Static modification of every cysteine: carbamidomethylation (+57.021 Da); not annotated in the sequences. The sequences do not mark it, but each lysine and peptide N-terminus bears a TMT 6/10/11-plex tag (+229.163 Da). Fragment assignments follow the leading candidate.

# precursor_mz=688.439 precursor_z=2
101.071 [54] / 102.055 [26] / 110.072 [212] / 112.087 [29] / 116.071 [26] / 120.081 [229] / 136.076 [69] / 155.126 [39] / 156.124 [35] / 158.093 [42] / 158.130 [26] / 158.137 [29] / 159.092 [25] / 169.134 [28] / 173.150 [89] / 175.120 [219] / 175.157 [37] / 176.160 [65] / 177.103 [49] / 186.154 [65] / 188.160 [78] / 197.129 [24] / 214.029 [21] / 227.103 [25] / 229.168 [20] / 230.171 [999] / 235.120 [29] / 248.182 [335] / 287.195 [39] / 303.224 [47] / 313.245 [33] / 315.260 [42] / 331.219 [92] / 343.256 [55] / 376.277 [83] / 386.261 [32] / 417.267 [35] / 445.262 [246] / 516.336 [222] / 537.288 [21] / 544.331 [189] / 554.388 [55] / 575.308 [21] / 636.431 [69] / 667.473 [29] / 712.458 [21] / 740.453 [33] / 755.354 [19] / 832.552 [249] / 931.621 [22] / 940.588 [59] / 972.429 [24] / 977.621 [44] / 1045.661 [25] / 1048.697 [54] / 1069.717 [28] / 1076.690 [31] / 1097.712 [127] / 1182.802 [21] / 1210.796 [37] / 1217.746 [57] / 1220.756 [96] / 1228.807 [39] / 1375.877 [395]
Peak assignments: 230.171 tag ion, 1375.877 precursor, 832.552 y5, 445.262 b2, 120.081 imm. F, 516.336 a3, 544.331 b3, 1097.712 b6, 331.219 b1, 636.431 y3, 554.388 int PVK, 303.224 a1, 1210.796 b7, 417.267 a2, 740.453 b5, 667.473 int PVKL, 1069.717 a6, 1045.661 y7, 931.621 y6, 1182.802 a7, 712.458 a5
Possible sequences:
  TNVPVKLF (prob. 99%)
Chemical formula: C60[13C]8H112N12[15N]2O15 | Share of listed intensity explained: 56% | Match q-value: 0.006 | From protein: RNA-binding protein Raly (RALY, Q9UKM9) | Residues: 160-167 | Protein's organism: Homo sapiens | Specificity: one end was not made by the enzyme | Order not shown by the fragments: P4-V5

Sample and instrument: This one is from Homo sapiens. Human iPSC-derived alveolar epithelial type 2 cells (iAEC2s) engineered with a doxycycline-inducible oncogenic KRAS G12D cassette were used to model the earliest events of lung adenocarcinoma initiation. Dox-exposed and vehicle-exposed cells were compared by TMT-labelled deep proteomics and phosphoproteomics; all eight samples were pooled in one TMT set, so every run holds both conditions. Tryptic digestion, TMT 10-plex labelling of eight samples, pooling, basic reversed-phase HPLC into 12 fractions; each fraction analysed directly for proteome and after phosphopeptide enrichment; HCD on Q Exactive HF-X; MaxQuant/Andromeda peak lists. Sample details: strain: iPSC line with NKX2-1 GFP and SFTPC tdTomato reporters; material: iPSC-derived alveolar epithelial type 2 cells; genotype: doxycycline-inducible KRAS G12D in AAVS1; extract: whole proteome; tmt mix: doxycycline vs vehicle. The enzyme used for digestion was trypsin. Instrument: Q Exactive HF-X. Fragment m/z values are singly charged equivalents where a charge could be assigned, and as recorded otherwise.